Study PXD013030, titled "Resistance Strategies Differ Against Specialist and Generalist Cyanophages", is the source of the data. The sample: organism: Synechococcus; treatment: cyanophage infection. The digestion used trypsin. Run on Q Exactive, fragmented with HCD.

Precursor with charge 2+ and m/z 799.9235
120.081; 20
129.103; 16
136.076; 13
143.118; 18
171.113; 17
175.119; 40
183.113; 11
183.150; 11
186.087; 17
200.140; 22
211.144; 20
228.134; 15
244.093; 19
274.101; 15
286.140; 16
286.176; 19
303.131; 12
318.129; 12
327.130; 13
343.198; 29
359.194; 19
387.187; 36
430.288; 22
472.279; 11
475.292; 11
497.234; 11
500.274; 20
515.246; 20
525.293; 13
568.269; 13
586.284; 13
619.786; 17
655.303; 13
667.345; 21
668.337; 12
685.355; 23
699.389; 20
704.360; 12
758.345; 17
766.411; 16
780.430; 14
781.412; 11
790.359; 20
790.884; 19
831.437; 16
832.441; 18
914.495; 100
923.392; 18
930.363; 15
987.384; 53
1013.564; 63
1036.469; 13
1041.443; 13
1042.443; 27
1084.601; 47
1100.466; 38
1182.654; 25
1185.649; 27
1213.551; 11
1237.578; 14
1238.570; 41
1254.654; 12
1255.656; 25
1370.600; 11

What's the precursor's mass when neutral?
1597.832 Da = 2 × (m/z − 1.00728).

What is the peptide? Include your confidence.
GLDQTAVLPGGDSQLK
Confidence: 0.99

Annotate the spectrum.
y4 475.292 | y7 704.360 | y9 914.495 | y10 1013.564 | y11 1084.601 | y12 1185.649 | b2 171.113 | b3 286.140 | b5 515.246 | b6 586.284 | b7 685.355 | y1-18 129.103 | b5-18 497.234 | b6-18 568.269 | b7-18 667.345 | b8-18 780.430 | b8-17 781.412 | a2 143.118 | int. PGGD 327.130